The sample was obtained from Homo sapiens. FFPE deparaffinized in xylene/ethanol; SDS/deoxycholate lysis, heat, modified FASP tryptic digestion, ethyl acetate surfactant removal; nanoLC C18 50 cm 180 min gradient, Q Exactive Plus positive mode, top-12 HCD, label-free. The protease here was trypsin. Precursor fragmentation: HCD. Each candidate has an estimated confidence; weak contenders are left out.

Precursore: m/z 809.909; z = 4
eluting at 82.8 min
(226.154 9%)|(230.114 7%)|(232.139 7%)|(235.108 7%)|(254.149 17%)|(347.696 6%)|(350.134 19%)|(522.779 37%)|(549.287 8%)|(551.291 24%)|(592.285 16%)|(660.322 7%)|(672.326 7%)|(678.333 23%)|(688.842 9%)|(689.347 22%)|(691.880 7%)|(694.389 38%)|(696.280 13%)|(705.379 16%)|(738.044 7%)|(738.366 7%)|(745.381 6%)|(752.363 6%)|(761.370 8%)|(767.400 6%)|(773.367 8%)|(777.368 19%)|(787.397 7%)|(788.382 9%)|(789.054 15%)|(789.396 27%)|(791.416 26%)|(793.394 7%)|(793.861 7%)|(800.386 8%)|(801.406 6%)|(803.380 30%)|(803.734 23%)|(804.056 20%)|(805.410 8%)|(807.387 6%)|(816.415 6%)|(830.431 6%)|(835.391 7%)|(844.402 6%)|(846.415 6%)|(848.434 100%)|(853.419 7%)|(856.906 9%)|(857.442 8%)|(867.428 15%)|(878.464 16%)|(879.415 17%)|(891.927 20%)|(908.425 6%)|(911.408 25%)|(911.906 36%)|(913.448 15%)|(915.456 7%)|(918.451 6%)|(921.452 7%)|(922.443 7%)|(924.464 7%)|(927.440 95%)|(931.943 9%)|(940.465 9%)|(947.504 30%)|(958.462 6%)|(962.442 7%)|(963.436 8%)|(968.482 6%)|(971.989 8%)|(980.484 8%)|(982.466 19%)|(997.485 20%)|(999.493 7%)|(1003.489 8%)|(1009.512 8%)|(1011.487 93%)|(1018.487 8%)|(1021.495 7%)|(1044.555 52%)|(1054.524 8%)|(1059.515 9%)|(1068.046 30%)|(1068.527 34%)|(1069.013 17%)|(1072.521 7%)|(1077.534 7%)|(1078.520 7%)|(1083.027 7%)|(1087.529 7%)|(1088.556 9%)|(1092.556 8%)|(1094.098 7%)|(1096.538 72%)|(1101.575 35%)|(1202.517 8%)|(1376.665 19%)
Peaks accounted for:
- y8+, 848.434
- b17++, 927.440
- b19++, 1011.487
- b21++, 1096.538
- y10+, 1044.555
- y10++, 522.779
- y11+, 1101.575
- y9+, 947.504
- y7+, 791.416
- y11++, 551.291
- y6+, 678.333
- b16++, 891.927
- internal GPV, 254.149
- b20-NH3++, 1059.515
- y5+, 549.287
- b10+, 1202.517
- precursor-NH3++++, 805.410
- b21-H2O++, 1087.529
- y14++, 691.880
- y6-H2O+, 660.322
- b8+, 958.462
- y8-H2O+, 830.431
Top hit: LGSWQEKEEDARPNAAAPALGPVGLESDLSK selected as M+1
Match confidence: high
Next best: none in contention
Modifications: none
Chemical formula: C140H223N39O49
Calculated mass: 3234.6157 Da
Intensity explained: 43%
Bonds covered: 12 of 30
From protein: Rho GTPase-activating protein 27 (ARHGAP27, Q6ZUM4)
Protein positions: 636-666
Order not shown by the fragments: L1-E8, E9-D10, A11-A16, P18-A19, S27-K31